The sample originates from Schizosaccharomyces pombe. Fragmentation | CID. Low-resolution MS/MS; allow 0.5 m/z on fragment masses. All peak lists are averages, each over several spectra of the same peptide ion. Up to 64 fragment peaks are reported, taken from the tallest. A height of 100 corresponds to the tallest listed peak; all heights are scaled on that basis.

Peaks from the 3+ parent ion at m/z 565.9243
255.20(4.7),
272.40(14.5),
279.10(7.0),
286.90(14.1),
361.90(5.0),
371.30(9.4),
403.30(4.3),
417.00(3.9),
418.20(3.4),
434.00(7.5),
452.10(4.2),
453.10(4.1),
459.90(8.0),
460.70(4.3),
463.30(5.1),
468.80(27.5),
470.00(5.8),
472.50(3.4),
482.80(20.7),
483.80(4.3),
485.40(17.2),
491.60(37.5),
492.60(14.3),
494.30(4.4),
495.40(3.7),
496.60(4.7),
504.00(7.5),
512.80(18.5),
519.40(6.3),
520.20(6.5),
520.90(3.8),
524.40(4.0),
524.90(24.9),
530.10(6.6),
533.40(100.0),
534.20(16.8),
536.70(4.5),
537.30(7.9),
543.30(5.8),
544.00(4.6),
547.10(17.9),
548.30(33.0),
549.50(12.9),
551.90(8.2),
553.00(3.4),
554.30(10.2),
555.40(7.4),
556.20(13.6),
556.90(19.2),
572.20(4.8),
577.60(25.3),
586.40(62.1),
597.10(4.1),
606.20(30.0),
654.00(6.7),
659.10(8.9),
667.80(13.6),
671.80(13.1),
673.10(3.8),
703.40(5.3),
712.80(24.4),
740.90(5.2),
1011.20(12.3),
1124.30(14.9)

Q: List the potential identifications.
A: C[+39.9949]FAYFSHDISNVPR (99%)

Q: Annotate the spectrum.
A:
- 361.90: b3
- 371.30: y3
- 512.80: y9^2
- 524.90: b4
- 572.20: y5
- 586.40: y10^2
- 606.20: b10^2
- 667.80: y11^2
- 703.40: y12^2
- 712.80: b12^2
- 1011.20: b8
- 1124.30: b9